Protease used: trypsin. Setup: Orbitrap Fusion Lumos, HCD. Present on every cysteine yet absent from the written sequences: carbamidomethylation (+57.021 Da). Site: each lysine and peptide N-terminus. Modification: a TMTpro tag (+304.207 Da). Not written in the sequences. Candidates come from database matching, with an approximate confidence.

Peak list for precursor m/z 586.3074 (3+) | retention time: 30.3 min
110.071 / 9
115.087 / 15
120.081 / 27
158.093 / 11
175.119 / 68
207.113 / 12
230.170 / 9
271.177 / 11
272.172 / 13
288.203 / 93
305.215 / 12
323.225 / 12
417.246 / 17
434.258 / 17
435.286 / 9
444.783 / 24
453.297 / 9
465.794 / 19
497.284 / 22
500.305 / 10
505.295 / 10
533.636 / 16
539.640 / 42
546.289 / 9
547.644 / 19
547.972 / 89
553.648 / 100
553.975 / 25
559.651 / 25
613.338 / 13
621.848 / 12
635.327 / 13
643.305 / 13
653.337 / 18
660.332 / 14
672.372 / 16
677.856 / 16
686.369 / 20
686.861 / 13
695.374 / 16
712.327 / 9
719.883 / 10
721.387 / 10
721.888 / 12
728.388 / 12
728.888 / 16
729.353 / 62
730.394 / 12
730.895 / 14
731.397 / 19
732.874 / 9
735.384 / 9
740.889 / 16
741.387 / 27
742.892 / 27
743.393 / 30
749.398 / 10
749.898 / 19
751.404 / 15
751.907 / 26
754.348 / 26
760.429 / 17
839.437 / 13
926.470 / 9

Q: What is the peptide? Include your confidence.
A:
1. EALRRS[+79.9663]NEELR (prob. 99%)

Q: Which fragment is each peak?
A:
parent-H3PO4+++: 553.648
y2+: 288.203
y1+: 175.119
y6-H3PO4+: 729.353
b9-H3PO4++: 686.369
b5++: 465.794
b1+: 434.258
y3+: 417.246
y5+: 660.332
y5-NH3+: 643.305
y10-H3PO4++: 613.338
b8-H3PO4++: 621.848
tag ion: 305.215
y2-NH3+: 271.177
y1-NH3+: 158.093
b6-H3PO4++: 500.305
b2+: 505.295
y4+: 546.289